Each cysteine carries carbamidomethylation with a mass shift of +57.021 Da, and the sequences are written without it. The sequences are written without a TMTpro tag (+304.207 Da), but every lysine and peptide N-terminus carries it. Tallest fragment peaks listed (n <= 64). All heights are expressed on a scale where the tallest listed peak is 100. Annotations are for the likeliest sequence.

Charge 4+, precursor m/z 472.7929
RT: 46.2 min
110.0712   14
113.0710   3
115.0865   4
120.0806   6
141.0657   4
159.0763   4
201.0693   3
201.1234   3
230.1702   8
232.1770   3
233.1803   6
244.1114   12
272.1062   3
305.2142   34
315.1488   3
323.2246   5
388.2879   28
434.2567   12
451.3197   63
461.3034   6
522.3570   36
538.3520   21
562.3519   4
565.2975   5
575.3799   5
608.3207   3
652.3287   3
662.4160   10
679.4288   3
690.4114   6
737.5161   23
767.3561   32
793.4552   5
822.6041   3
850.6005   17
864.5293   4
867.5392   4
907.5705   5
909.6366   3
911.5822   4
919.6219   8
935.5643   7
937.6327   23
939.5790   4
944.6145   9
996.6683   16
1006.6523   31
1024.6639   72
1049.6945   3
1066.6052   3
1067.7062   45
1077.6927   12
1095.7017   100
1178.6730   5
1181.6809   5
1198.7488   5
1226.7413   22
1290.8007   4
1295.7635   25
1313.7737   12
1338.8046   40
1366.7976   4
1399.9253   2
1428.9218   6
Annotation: nothing assigned
Best hit: no peptide assigned
Neutral mass: 1887.142 Da

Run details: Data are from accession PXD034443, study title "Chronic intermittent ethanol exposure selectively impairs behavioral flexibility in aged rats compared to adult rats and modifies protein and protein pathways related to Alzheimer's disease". This one is from Rattus norvegicus. Experimental condition: material: hippocampus; time: aged (70 weeks old at start); tmt mix: ethanol gavage and water gavage rats; fraction: 22. Protease for the digest: trypsin. Source instrument: Q Exactive HF.